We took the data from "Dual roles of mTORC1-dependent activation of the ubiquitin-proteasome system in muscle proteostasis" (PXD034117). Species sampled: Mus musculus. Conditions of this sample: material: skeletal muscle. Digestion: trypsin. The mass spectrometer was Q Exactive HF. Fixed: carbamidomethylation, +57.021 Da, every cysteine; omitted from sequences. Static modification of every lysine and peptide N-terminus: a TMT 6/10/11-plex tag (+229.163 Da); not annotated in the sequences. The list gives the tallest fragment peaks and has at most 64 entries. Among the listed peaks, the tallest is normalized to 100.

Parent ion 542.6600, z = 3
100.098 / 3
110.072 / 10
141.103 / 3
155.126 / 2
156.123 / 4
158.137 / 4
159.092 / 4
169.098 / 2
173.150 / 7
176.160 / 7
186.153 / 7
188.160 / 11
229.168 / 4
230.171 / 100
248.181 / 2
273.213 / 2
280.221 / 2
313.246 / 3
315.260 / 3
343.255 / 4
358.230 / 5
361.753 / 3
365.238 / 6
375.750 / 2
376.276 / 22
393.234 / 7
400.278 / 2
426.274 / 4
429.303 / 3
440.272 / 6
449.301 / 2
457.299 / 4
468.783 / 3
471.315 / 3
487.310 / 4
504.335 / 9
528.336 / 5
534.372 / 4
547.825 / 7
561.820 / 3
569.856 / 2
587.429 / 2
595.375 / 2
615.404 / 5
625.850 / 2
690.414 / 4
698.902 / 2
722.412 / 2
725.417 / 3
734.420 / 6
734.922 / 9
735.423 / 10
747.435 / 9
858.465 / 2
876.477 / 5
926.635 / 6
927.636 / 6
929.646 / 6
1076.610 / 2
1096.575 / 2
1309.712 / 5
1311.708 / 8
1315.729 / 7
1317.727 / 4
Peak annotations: 376.276 (y1), 504.335 (y2), 690.414 (y3), 747.435 (y4), 876.477 (y5), 393.234 (b1), 375.750 (b2++), 440.272 (b3++), 468.783 (b4++), 561.820 (b5++), 625.850 (b6++), 487.310 (y2-NH3), 858.465 (y5-H2O), 365.238 (a1), 159.092 (imm W), 230.171 (tag ion)
Interpretation: YKEGWQK 99%
Modified residues: only the fixed ones
Calculated monoisotopic mass: 1624.9546 Da
Share of listed intensity explained: 47%
Bond coverage: 6 of 6
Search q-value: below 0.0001
Species: Mus musculus
Neutral mass: 1624.958 Da
Order taken from the database: none